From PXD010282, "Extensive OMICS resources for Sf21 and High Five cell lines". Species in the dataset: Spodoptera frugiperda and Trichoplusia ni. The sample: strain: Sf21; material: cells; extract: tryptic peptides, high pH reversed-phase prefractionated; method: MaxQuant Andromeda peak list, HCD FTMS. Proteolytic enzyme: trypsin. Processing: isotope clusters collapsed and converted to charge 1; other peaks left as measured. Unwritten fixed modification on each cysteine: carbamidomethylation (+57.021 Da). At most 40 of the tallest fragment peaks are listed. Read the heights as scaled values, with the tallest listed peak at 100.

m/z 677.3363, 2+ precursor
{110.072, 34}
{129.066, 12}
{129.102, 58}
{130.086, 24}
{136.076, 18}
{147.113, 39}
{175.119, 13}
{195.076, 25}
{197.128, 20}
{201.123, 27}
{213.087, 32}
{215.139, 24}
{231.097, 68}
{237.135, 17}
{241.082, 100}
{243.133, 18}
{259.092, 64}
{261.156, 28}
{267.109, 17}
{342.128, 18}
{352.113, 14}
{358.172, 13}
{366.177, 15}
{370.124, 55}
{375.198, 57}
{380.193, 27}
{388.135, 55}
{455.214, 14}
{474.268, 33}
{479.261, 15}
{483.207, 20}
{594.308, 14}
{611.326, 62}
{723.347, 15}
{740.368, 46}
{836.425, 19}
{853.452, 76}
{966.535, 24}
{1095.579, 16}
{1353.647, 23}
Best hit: EEEILEHVNNK
Certainty: 99%
Formula: C57H92N16O22; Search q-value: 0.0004; Order taken from the database: none
Interpreted peaks:
{110.072, 34} "imm(H)"
{129.066, 12} "?"
{129.102, 58} "y1-18"
{130.086, 24} "y1-17"
{136.076, 18} "?"
{147.113, 39} "y1"
{175.119, 13} "?"
{195.076, 25} "?"
{197.128, 20} "?"
{201.123, 27} "?"
{213.087, 32} "?"
{215.139, 24} "EI-28 internal"
{231.097, 68} "a2"
{237.135, 17} "HV internal"
{241.082, 100} "b2-18"
{243.133, 18} "EI internal"
{259.092, 64} "b2"
{261.156, 28} "y2"
{267.109, 17} "EH internal"
{342.128, 18} "?"
{352.113, 14} "?"
{358.172, 13} "y3-17"
{366.177, 15} "EHV internal"
{370.124, 55} "b3-18"
{375.198, 57} "y3"
{380.193, 27} "LEH internal"
{388.135, 55} "b3"
{455.214, 14} "?"
{474.268, 33} "y4"
{479.261, 15} "LEHV internal"
{483.207, 20} "b4-18"
{594.308, 14} "?"
{611.326, 62} "y5"
{723.347, 15} "y6-17"
{740.368, 46} "y6"
{836.425, 19} "y7-17"
{853.452, 76} "y7"
{966.535, 24} "y8"
{1095.579, 16} "y9"
{1353.647, 23} "?"